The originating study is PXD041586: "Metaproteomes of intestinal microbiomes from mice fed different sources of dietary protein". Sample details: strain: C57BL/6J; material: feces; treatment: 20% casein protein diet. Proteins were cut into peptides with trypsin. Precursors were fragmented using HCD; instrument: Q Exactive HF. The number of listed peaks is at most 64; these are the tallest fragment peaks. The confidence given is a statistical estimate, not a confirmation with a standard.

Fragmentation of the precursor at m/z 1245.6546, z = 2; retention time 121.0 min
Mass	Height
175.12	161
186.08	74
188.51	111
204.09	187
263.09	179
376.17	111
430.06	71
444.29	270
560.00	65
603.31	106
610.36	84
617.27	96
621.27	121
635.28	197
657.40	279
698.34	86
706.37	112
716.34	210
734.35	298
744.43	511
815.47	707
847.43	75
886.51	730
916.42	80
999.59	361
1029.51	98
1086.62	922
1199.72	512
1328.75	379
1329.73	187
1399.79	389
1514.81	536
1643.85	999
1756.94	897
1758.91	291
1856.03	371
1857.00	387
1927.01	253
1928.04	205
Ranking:
* MMISTAVIEDAELSLAASNVGLVR (99%)
Mods: none
Calculated monoisotopic mass: 2489.2869 Da
Precursor error: +3.1 ppm
Cleavages seen: 17 of 23
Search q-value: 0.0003
Explained peaks: [(175.12, "y1"), (263.09, "b2"), (376.17, "b3"), (444.29, "y4"), (617.27, "b6-H2O"), (635.28, "b6"), (657.40, "y6"), (716.34, "b7-H2O"), (734.35, "b7"), (744.43, "y7"), (815.47, "y8"), (847.43, "b8"), (886.51, "y9"), (999.59, "y10"), (1086.62, "y11"), (1199.72, "y12"), (1328.75, "y13"), (1399.79, "y14"), (1514.81, "y15"), (1643.85, "y16"), (1756.94, "y17"), (1856.03, "y18")]